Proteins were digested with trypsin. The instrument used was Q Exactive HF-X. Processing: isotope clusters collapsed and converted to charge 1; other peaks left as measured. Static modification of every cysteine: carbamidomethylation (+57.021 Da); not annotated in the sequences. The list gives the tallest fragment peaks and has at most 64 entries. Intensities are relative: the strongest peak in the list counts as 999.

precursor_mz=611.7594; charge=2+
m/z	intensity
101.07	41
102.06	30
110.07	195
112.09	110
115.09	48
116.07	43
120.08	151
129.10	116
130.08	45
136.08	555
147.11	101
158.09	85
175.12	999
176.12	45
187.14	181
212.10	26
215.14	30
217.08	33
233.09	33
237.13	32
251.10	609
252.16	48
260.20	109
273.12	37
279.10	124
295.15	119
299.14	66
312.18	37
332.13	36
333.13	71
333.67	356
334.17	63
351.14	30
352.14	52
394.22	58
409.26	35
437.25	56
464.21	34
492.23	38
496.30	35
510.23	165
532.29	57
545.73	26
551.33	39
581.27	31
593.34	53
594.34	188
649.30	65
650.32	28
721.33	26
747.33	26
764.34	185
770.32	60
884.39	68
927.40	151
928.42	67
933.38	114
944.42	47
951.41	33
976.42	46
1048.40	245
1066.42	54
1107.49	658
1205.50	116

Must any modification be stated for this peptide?
No modification to report.

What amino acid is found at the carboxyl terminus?
Arginine (R)

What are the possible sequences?
1) DYYDRGYDR (confidence 99%)

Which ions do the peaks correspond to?
imm(R-NH3) 112.09
imm(Y) 136.08
y1-NH3 158.09
y1 175.12
a2 251.10
y2-NH3 273.12
b2 279.10
y5++ 333.67
y7-NH3++ 464.21
y4 510.23
y8-NH3++ 545.73
y6-NH3 764.34
b6 770.32
y7-NH3 927.40
b7 933.38
y7 944.42
b8 1048.40
y8 1107.49

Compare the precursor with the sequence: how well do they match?
Taking 611.7598 as the calculated m/z, the error equals -0.7 ppm.